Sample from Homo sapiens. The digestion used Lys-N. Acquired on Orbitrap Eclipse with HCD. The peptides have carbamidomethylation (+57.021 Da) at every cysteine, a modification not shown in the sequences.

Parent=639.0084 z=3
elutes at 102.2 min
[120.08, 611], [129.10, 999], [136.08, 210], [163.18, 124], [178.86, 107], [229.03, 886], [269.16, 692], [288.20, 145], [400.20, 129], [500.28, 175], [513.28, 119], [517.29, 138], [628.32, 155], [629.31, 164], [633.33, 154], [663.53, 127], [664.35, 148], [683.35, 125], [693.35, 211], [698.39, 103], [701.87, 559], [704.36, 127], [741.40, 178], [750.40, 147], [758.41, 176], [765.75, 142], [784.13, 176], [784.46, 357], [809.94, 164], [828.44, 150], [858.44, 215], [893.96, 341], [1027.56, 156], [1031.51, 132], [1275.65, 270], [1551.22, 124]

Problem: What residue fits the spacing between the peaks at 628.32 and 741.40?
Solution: They sit 113.08 apart, and that matches leucine or isoleucine (L/I) (residue mass 113.08).

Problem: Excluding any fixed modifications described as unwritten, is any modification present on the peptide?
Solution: Nope.

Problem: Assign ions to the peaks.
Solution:
y2 269.16
b3-H2O²⁺ 120.08
b13²⁺ 701.87
y16²⁺ 893.96
y15²⁺ 858.44
b13-NH3²⁺ 693.35
y6 741.40
b14²⁺ 758.41
b10 1027.56
y5 628.32
prec-NH3³⁺ 633.33
y3 400.20
y4 513.28

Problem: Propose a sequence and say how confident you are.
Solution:
#1 KAGDLRDTGIFLDLMHL (confidence 0.99)

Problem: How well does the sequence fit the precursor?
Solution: Theory gives m/z 639.0084; the error is then 0.0 ppm.